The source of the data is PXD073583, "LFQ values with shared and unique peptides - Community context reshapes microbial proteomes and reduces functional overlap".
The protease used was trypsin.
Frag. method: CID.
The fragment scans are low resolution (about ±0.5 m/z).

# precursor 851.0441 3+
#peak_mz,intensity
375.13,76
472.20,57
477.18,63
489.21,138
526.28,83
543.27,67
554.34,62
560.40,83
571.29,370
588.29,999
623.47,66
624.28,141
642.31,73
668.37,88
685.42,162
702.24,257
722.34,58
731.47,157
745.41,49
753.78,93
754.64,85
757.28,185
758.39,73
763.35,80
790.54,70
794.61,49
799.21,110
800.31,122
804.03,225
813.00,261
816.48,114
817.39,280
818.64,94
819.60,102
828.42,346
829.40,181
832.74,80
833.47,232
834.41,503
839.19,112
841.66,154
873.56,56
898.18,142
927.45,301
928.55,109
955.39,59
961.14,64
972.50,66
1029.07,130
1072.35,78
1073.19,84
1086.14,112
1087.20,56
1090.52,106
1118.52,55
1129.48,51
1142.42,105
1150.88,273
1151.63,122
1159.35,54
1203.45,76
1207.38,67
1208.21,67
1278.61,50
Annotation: 642.31: y5, 757.28: y6, 828.42: y7, 927.45: y8, 1090.52: y9, 790.54: y14++, 873.56: b8, 972.50: b9, 623.47: b12++, 731.47: b14++, 813.00: b15++, 898.18: b17++, 1029.07: b19++, 1129.48: b21++, 477.18: y4-H2O, 624.28: y5-H2O, 722.34: b14-H2O++, 804.03: b15-H2O++, 758.39: y6 isotope, 829.40: y7 isotope, 928.55: y8 isotope
Possible sequences:
* VSHFGTDEVSGEDTYVADFSNFK	very strong, 99%
Chemical formula: C113H159N27O41
Error: -3.2 ppm
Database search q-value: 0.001
Taxon: Butyrivibrio fibrisolvens
Order not shown by the fragments: V1-E8, S10-E12, D13-T14, S20-N21, F22-K23